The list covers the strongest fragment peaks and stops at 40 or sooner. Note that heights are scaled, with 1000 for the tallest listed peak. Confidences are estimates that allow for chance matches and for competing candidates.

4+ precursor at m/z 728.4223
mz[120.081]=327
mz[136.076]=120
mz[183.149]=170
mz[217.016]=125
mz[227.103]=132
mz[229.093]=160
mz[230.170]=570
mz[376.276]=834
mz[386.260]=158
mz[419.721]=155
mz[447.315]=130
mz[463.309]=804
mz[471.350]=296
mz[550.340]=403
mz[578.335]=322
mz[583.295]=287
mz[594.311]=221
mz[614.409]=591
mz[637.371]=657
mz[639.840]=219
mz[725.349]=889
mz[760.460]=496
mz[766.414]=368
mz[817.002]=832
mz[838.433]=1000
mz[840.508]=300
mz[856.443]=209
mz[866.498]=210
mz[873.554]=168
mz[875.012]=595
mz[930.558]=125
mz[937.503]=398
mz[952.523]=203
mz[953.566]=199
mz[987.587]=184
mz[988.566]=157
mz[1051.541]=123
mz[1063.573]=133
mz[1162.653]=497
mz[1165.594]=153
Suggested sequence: (+229.16)-NYSMIVNNLLK(+229.16)PISVESSSK(+229.16), probability 99%
Mods: a TMT 6/10/11-plex tag on the N-terminus, a TMT 6/10/11-plex tag on K11 and a TMT 6/10/11-plex tag on K20 | Chemical formula: C121[13C]12H223N28[15N]3O38S | Calculated mass: 2909.6505 Da | Precursor error: +3.3 ppm | Backbone bonds with an ion: 15 of 19 | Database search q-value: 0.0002 | Source protein: Calcyclin-binding protein (Cacybp, Q6AYK6) | Location: 125-144 | Species: Rattus norvegicus | Observed mass: 2909.660 Da | Residues the ladder does not order: N1-S3, P12-I13, S14-V15
Identified fragments: 838.433 b5; 725.349 b4; 376.276 y1; 817.002 y11 2+; 463.309 y2; 637.371 y4; 875.012 b11 2+; 230.170 intact tag; 1162.653 y9; 760.460 y10 2+; 550.340 y3; 937.503 b6; 766.414 y5; 471.350 internal LK(+229.16); 594.311 b3; 866.498 b11-NH3 2+; 952.523 y7; 987.587 y14 2+; 229.093 internal NN; 1165.594 b8; 930.558 y13 2+; 1051.541 b7; 136.076 Imm-Y

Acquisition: In terms of species, the sample is from Rattus norvegicus. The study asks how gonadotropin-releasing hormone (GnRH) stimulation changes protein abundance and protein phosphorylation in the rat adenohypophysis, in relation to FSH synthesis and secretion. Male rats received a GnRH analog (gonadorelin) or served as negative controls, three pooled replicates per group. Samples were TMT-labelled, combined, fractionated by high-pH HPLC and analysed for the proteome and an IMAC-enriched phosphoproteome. Sample details: material: adenohypophysis; multiplexed conditions: negative control and GnRH (gonadorelin) treated. Proteolytic enzyme: trypsin. Acquired on Q Exactive HF with HCD.